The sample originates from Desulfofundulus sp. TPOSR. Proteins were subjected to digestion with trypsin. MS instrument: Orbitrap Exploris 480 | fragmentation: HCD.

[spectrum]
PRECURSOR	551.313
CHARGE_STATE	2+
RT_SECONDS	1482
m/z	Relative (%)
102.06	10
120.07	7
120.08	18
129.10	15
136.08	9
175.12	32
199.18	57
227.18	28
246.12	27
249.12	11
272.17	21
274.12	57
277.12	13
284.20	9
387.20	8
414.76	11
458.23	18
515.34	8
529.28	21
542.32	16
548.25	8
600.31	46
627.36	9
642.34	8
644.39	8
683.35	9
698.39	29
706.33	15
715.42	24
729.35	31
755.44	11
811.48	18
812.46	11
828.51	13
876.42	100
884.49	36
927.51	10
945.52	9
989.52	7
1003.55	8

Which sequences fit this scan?
SWIAEAIRR [0.99]

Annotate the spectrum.
102.06  immonium E
175.12  y1
246.12  a2
274.12  b2
387.20  b3
414.76  y7^2+
458.23  b4
515.34  y4
542.32  prec-H2O^2+
627.36  y5-NH3
644.39  y5
698.39  y6-NH3
715.42  y6
811.48  y7-NH3
828.51  y7
927.51  b8

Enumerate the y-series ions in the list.
y1, y4, y5, y6 and y7.

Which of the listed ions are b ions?
b2, b3, b4 and b8.

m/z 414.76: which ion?
The annotation at m/z 414.76 is y7^2+, which stands for the last 7 residues (IAEAIRR), charge 2+.